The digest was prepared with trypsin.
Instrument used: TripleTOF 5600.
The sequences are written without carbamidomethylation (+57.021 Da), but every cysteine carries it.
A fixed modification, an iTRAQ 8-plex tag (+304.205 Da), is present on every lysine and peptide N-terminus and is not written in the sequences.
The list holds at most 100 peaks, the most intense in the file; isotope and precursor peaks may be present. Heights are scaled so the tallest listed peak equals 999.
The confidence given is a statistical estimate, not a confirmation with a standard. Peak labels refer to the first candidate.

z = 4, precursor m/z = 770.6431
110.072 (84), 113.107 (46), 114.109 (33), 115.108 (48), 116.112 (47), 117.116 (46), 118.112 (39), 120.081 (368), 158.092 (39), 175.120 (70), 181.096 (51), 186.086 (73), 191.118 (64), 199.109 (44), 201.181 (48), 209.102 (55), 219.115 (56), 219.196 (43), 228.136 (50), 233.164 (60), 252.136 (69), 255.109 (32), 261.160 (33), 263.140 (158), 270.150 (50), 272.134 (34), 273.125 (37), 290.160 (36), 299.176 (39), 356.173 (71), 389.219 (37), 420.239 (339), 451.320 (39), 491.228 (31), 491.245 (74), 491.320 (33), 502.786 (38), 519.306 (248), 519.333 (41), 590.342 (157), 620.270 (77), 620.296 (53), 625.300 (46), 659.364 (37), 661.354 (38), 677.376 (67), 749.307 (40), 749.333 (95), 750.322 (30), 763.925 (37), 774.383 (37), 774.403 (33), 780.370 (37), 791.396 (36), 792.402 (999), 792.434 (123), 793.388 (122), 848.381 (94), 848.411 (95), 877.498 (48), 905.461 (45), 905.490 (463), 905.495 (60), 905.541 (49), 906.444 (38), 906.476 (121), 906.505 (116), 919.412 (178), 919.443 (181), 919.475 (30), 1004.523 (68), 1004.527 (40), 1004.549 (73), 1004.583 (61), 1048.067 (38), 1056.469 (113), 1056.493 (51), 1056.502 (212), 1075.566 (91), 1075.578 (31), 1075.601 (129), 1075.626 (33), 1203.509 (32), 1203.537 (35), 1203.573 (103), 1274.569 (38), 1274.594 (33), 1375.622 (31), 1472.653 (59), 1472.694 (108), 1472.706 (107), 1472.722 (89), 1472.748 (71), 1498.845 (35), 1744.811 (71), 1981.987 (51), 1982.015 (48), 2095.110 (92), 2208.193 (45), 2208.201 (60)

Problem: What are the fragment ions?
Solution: y1 +R = 175.120; y4 +AMN = 491.245; y5 +E = 620.270; y6 +E = 749.333; y7 +V = 848.381; y8 +A = 919.443; y9 +H = 1056.493; y10 +F = 1203.573; y11 +A = 1274.594; y12 +T = 1375.622; y13 +P = 1472.694; y14²⁺ +S = 780.370; y16 +NA = 1744.811; b1 +D = 420.239; b2 +V = 519.306; b3 +A = 590.342; b4 +S = 677.376; b5 +D = 792.402; b6 +L = 905.490; b7 +V = 1004.549; b8 +A = 1075.601; y1-NH3 = 158.092; y2-NH3 = 272.134; b4-H2O = 659.364; b5-H2O = 774.403; a2 = 491.320; a6 = 877.498; int(PT-H2O) = 181.096; int(NA) = 186.086; int(PT) = 199.109; int(HA) = 209.102; int(LN) = 228.136; int(FL-CO) = 233.164; int(FL) = 261.160; int(AFH) = 356.173; H immonium = 110.072; tag reporter = 113.107; tag reporter = 114.109; tag reporter = 115.108; tag reporter = 116.112; tag reporter = 117.116; tag reporter = 118.112

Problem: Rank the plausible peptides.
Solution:
1) DVASDLVAFLNASPTAFHAVEEAMNR (99%)